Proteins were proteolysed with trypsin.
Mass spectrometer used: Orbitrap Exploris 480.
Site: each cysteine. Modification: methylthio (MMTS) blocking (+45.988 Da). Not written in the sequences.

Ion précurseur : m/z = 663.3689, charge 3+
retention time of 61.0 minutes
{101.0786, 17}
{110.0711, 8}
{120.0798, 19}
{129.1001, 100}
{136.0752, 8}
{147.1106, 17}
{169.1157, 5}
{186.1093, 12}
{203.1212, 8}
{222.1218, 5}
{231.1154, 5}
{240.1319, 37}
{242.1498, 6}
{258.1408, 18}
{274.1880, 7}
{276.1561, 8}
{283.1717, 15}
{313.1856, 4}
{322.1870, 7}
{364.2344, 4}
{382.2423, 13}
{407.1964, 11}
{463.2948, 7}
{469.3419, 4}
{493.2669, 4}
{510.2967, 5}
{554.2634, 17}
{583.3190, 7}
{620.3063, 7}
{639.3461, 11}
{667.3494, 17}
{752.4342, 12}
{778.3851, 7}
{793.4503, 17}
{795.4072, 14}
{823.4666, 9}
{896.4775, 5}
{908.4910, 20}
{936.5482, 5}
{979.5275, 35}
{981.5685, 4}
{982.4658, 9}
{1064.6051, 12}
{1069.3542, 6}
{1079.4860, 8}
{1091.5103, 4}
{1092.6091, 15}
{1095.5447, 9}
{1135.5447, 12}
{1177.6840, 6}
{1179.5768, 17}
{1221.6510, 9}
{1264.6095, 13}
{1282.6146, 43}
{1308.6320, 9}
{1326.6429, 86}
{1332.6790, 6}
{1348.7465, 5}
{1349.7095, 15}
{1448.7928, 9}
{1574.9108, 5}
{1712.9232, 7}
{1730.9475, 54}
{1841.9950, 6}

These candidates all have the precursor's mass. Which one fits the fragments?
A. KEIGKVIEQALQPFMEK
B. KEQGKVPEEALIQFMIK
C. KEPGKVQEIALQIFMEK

Chosen: C (KEPGKVQEIALQIFMEK). Ion types: b and y; matched: 9 for A, 7 for B and 17 for C.

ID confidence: high
Fragment annotation: 147.1106 = y1, 276.1561 = y2, 407.1964 = y3, 554.2634 = y4, 667.3494 = y5, 795.4072 = y6, 908.4910 = y7, 979.5275 = y8, 1092.6091 = y9, 1221.6510 = y10, 1349.7095 = y11, 1448.7928 = y12, 1730.9475 = y15, 258.1408 = b2, 896.4775 = b8, 1712.9232 = b15, 1841.9950 = b16, 778.3851 = y6-NH3, 1332.6790 = y11-NH3, 240.1319 = b2-H2O, 313.1856 = int. ALQ, 382.2423 = int. PGKV, 639.3461 = int. PGKVQE, 120.0798 = Imm-F